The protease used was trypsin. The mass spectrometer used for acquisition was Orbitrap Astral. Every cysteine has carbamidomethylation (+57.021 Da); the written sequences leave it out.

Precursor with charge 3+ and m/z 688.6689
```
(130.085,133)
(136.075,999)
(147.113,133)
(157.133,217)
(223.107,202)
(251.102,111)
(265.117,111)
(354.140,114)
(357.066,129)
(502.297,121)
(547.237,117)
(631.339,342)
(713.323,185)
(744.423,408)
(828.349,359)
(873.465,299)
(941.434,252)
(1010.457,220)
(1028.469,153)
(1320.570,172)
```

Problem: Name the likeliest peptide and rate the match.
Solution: ALEDHFDISYELENQIK
Match confidence: 99%

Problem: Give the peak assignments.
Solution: 130.085 [y(1)-NH3], 136.075 [immonium Y], 147.113 [y(1)], 157.133 [a(2)], 223.107 [SY-CO internal], 251.102 [SY internal], 502.297 [y(4)], 631.339 [y(5)], 713.323 [b(6)], 744.423 [y(6)], 828.349 [b(7)], 873.465 [y(7)], 941.434 [b(8)], 1010.457 [b(9)-H2O], 1028.469 [b(9)], 1320.570 [b(11)]

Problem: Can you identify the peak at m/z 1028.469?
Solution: Assignment for m/z 1028.469: b(9), i.e. the first 9 residues (ALEDHFDIS), charge 1+.

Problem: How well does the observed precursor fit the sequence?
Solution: A theoretical m/z of 688.6689 puts the error at +0.1 ppm.